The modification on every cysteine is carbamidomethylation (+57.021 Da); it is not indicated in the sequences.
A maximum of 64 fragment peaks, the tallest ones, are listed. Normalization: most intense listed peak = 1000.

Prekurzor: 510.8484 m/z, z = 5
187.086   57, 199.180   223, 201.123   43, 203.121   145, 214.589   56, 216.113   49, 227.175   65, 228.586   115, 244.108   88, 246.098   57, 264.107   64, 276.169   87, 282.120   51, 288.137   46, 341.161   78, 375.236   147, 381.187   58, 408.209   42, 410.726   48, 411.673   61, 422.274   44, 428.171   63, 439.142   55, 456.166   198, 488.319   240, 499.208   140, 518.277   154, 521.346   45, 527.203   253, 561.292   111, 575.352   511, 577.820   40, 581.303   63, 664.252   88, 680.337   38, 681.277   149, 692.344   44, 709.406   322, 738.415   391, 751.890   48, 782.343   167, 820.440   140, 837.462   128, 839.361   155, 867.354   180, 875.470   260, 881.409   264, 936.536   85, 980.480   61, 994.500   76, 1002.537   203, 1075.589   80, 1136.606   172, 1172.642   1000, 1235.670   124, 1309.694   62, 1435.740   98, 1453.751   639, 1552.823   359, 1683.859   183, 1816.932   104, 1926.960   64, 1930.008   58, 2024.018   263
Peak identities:
* 276.169 = y(2)
* 375.236 = y(3)
* 488.319 = y(4)
* 575.352 = y(5)
* 738.415 = y(6)
* 875.470 = y(7)
* 1075.589 = y(9)
* 1172.642 = y(10)
* 1309.694 = y(11)
* 1453.751 = y(13)
* 1552.823 = y(14)
* 518.277 = y(14)(3+)
* 1683.859 = y(15)
* 1926.960 = y(17)
* 2024.018 = y(18)
* 456.166 = b(4)
* 228.586 = b(4)(2+)
* 527.203 = b(5)
* 264.107 = b(5)(2+)
* 681.277 = b(7)
* 867.354 = b(8)
* 577.820 = y(10)-H2O(2+)
* 1435.740 = y(13)-H2O
* 428.171 = a(4)
* 499.208 = a(5)
* 839.361 = a(8)
* 201.123 = int SL
* 216.113 = int GW-CO
* 244.108 = int GW
* 282.120 = int GSH
* 288.137 = int MVG
* 341.161 = int PGW
* 381.187 = int VGSH
Rank 1: CGTHAPGWMVGSHPSLHYSLVTR [firm]
Theoretical neutral mass: 2549.2056 Da; Bonds covered: 16 of 22; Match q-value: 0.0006

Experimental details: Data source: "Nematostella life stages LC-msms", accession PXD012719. Sample source (organism): Nematostella vectensis. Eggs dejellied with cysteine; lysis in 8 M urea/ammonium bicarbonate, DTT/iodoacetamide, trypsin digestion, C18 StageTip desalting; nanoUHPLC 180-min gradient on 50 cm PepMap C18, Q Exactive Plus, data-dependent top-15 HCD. The proteins underwent trypsin digestion. Peaks come from MaxQuant's processed lists, in which most multiply charged fragments are given as 1+.